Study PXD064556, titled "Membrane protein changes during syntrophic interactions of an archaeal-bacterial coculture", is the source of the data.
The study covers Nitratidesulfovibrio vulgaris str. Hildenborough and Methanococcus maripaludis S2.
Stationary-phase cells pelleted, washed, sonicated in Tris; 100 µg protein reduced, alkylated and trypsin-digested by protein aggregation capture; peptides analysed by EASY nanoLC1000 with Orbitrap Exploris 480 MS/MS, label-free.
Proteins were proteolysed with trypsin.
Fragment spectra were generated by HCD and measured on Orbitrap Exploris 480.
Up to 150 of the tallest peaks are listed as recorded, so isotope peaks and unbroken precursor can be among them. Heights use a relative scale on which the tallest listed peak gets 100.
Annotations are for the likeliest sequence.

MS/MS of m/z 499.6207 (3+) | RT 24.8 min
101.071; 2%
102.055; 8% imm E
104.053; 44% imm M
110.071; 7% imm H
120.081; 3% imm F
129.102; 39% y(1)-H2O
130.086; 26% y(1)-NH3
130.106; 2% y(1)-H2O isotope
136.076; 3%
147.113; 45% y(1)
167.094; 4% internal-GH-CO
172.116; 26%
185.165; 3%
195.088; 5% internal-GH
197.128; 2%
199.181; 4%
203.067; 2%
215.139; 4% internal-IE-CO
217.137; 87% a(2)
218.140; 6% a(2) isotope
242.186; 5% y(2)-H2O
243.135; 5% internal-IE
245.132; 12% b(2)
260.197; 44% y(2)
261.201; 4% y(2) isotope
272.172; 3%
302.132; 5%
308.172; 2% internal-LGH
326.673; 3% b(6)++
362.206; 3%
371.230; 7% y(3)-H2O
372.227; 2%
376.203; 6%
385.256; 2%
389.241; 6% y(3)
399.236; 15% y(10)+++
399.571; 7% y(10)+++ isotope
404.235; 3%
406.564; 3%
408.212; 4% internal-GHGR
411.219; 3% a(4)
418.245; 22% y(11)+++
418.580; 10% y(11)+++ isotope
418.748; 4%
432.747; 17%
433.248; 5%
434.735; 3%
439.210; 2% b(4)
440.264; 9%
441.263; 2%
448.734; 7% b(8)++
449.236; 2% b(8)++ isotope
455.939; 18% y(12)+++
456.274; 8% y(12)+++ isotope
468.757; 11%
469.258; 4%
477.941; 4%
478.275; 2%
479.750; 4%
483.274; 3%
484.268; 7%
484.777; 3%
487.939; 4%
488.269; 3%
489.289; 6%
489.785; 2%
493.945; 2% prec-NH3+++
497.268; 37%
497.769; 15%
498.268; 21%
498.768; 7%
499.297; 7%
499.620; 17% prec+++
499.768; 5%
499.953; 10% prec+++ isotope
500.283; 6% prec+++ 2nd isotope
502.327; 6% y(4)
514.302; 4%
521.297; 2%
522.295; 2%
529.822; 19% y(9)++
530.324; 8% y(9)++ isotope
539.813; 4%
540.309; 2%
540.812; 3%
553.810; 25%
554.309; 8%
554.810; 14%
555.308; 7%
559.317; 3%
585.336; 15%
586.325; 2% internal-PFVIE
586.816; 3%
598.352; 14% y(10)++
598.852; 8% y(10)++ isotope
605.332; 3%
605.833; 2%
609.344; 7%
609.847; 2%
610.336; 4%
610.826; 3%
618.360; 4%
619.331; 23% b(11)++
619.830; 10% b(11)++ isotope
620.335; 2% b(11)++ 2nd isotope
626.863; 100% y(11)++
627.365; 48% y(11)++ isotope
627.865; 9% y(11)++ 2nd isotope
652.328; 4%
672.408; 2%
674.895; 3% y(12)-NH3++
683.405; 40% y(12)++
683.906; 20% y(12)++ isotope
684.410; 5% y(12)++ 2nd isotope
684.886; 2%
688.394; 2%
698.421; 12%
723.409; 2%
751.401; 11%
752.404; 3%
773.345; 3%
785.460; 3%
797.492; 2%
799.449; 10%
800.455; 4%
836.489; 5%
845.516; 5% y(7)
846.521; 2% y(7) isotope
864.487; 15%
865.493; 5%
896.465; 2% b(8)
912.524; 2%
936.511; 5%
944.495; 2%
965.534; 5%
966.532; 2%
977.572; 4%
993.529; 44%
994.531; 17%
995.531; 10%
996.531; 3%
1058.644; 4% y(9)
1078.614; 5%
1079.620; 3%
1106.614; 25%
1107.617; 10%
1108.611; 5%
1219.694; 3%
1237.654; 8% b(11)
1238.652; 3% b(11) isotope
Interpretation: MLGHGRPFVIEIK, probability 99%
Formula: C69H113N19O16S; Monoisotopic mass: 1495.8333 Da; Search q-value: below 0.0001; Precursor neutral mass: 1495.840 Da; Order not shown by the fragments: G5-R6, P7-F8
Looks chimeric with: SDVIAEIPR [z=2] - b(2) 203.067, y(2) 272.172, y(3) 385.256, y(4) 514.302, y(5) 585.336, y(6) 698.421, y(7) 797.492